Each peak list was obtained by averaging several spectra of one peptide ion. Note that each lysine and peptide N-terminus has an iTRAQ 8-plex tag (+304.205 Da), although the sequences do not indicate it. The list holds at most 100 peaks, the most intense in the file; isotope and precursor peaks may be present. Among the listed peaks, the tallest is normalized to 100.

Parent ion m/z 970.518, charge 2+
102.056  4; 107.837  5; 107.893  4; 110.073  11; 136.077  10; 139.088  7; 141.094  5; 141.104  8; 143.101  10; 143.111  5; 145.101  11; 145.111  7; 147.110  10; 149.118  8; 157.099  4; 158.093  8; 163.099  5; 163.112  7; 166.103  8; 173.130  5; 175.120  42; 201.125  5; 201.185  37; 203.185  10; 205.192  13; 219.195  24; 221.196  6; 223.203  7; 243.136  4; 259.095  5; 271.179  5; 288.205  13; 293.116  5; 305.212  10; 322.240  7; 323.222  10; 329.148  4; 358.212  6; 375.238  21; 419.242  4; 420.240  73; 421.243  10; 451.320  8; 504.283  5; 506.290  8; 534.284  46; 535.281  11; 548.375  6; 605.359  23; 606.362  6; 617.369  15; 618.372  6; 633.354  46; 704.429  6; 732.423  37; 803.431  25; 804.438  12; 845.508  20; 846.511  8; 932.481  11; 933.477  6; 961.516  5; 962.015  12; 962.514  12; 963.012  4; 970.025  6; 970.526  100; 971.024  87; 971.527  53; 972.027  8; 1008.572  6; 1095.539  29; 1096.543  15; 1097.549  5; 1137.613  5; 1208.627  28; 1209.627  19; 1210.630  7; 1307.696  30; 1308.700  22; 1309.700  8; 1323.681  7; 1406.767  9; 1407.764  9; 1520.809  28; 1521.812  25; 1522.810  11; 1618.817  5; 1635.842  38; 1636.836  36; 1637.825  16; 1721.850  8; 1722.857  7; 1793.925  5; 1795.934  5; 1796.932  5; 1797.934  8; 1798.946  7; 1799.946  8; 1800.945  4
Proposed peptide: DNVVIYEGELESLR
Reliability: almost certain
Backbone bonds with an ion: 12 of 13; Protein match: Translation initiation factor IF-2 (infB, P0A705); Position in protein: 833-846; Taxon: Escherichia coli; Residues whose order the peaks leave open: G8-E9
Peak identities:
| m/z | ion |
|---|---|
| 102.056 | immonium E |
| 136.077 | immonium Y |
| 158.093 | y1-NH3 |
| 173.130 | int. SL-CO |
| 175.120 | y1 |
| 201.125 | int. SL |
| 243.136 | int. EL |
| 271.179 | y2-NH3 |
| 288.205 | y2 |
| 293.116 | int. YE |
| 305.212 | intact tag |
| 358.212 | y3-NH3 |
| 375.238 | y3 |
| 420.240 | b1 |
| 421.243 | b1 iso1 |
| 504.283 | y4 |
| 506.290 | a2 |
| 534.284 | b2 |
| 535.281 | b2 iso1 |
| 605.359 | a3 |
| 606.362 | a3 iso1 |
| 617.369 | y5 |
| 618.372 | y5 iso1 |
| 633.354 | b3 |
| 704.429 | a4 |
| 732.423 | b4 |
| 803.431 | y7 |
| 804.438 | y7 iso1 |
| 845.508 | b5 |
| 846.511 | b5 iso1 |
| 932.481 | y8 |
| 933.477 | y8 iso1 |
| 961.516 | prec-H2O²⁺ |
| 962.015 | prec-NH3²⁺ |
| 962.514 | prec-NH3²⁺ iso1 |
| 963.012 | prec-NH3²⁺ iso2 |
| 970.526 | prec²⁺ |
| 971.024 | prec²⁺ iso1 |
| 971.527 | prec²⁺ iso2 |
| 972.027 | prec²⁺ iso3 |
| 1008.572 | b6 |
| 1095.539 | y9 |
| 1096.543 | y9 iso1 |
| 1097.549 | y9 iso2 |
| 1137.613 | b7 |
| 1208.627 | y10 |
| 1209.627 | y10 iso1 |
| 1210.630 | y10 iso2 |
| 1307.696 | y11 |
| 1308.700 | y11 iso1 |
| 1309.700 | y11 iso2 |
| 1323.681 | b9 |
| 1406.767 | y12 |
| 1407.764 | y12 iso1 |
| 1520.809 | y13 |
| 1521.812 | y13 iso1 |
| 1522.810 | y13 iso2 |

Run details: The sample was prepared from Escherichia coli. How were the ions fragmented? By HCD.